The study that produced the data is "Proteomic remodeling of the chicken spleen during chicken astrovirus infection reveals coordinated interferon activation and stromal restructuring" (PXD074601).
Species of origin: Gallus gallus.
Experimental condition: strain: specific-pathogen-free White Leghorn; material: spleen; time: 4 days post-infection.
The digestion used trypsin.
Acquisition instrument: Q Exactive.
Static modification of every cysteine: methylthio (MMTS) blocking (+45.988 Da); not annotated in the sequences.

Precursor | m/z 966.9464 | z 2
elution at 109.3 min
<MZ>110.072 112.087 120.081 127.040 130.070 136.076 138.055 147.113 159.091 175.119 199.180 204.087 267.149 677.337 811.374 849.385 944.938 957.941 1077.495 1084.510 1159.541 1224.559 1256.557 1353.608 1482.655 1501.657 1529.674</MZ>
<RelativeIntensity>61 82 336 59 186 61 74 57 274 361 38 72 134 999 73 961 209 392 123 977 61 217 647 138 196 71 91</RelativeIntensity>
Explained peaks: y1 +R at 175.119, y5 at 677.337, y7 +GD at 849.385, y9 +LD at 1077.495, y10 +F at 1224.559, y11 +E at 1353.608, y12 +E at 1482.655, b8 at 1084.510, b10 +GD at 1256.557, b12 +SW at 1529.674, y13-NH3²⁺ at 811.374, a2 at 267.149, precursor-H2O²⁺ at 957.941, R-NH3 immonium at 112.087, F immonium at 120.081, W immonium at 159.091
What it could be:
1. FFREEFLDGDSWTQR | 99%
Molecular formula: C88H121N23O27 | Calculated mass: 1931.8802 Da | Precursor mass error: -1.0 ppm | Bond coverage: 8 of 14 | Source protein: Calreticulin (Q6EE32) | Location: 24-38 | Measured neutral mass: 1931.878 Da